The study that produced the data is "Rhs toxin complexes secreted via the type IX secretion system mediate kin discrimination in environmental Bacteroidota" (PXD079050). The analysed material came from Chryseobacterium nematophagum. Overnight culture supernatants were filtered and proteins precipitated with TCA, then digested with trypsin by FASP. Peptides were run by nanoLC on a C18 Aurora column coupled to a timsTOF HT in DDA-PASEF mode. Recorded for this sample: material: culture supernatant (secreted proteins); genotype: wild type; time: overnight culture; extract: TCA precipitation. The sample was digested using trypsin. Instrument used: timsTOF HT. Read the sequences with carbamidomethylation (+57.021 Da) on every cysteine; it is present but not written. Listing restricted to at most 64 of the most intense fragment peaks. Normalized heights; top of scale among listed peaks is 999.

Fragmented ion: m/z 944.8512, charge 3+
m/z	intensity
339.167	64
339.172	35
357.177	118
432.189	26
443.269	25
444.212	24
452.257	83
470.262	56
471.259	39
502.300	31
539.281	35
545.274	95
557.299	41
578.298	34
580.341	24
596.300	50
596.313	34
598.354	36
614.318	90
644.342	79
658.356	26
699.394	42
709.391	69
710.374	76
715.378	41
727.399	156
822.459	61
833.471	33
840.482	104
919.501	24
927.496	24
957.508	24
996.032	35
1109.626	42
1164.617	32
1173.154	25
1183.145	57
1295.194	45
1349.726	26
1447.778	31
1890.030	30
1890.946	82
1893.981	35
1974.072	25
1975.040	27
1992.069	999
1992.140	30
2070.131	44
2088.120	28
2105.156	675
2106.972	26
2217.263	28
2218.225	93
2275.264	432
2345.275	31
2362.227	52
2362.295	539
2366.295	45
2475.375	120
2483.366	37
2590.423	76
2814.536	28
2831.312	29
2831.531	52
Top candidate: EINLSGIIPGNYIVAIETTTQ[Deamidated]TINKK picked at isotope +1 - 90%
Formula: C126H211N31O42 | Bonds covered: 10 of 25 | From protein: T9SS C-terminal target domain-containing protein (D1632_17690, A0A3M7L7F5) | Protein positions: 246-271 | Protein's organism: Chryseobacterium nematophagum | Residues the ladder does not order: E1-I2, P9-G10, N11-I16, E17-T19, T20-K26
Fragment annotation: 1992.069 (y18), 2105.156 (y19), 2362.295 (y22), 2275.264 (y21), 727.399 (b7), 2475.375 (y23), 357.177 (b3), 840.482 (b8), 545.274 (int(PGNYI)), 2218.225 (y20), 614.318 (b6), 452.257 (b4-18), 644.342 (int(PGNYIV)), 710.374 (b7-17), 709.391 (b7-18), 339.167 (b3-18), 470.262 (b4), 2831.531 (parent), 596.300 (b6-18), 1295.194 (y24^2+), 1109.626 (y20^2+), 557.299 (b5), 539.281 (b5-18), 833.471 (y7), 1164.617 (y10), 2345.275 (y22-17), 2088.120 (y19-17), 1975.040 (y18-17), 432.189 (int(PGNY)), 1974.072 (y18-18), 1173.154 (y22-17^2+), 919.501 (y16^2+)